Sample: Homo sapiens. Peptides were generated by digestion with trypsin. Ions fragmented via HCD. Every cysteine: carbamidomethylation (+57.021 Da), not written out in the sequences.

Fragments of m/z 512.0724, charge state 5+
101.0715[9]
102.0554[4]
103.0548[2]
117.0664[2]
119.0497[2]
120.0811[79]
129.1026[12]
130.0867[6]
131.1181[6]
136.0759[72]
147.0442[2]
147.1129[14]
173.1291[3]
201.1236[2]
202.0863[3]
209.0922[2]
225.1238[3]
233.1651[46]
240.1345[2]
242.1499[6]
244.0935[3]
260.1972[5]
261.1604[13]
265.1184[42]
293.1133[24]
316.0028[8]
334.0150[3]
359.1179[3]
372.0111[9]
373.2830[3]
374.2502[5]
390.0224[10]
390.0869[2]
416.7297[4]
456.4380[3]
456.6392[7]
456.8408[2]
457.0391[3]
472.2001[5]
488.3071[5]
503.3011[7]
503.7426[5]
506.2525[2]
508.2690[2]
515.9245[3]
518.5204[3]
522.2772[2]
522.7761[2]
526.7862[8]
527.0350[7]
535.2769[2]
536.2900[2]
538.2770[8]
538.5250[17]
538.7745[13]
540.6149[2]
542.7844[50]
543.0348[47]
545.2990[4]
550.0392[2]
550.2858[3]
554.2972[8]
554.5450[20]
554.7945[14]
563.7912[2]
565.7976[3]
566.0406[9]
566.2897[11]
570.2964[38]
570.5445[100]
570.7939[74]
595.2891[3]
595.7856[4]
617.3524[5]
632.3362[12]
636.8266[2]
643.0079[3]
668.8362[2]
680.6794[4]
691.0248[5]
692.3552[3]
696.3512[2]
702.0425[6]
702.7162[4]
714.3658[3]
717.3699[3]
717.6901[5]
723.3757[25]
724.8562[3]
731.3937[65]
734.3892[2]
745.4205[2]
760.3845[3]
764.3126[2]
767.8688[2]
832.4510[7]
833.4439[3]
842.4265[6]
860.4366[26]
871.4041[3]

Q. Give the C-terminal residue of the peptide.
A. K, lysine.

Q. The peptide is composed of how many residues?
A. Peptide length = 22 residues.

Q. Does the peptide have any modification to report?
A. Yes, the peptide is modified: oxidation on M12.

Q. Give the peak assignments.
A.
120.0811,F immonium
233.1651,a2
723.3757,y19³⁺
147.1129,y1
261.1604,b2
129.1026,y1-H2O
632.3362,y5
101.0715,Q immonium
832.4510,y7
130.0867,y1-NH3
374.2502,y3
691.0248,y18³⁺
102.0554,E immonium
416.7297,y7²⁺
545.2990,y9²⁺
515.9245,y13³⁺
643.0079,y16³⁺
724.8562,y12²⁺
745.4205,y6
536.2900,y9-H2O²⁺

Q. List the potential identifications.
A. FLQPGSPRKPPM(ox)DEKSLEEARK (confidence 0.99)

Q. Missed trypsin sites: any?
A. 3 missed: after R8, K15 and R21.

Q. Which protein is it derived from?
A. Glutathione S-transferase A1 (GSTA1, P08263), residues 197 to 218.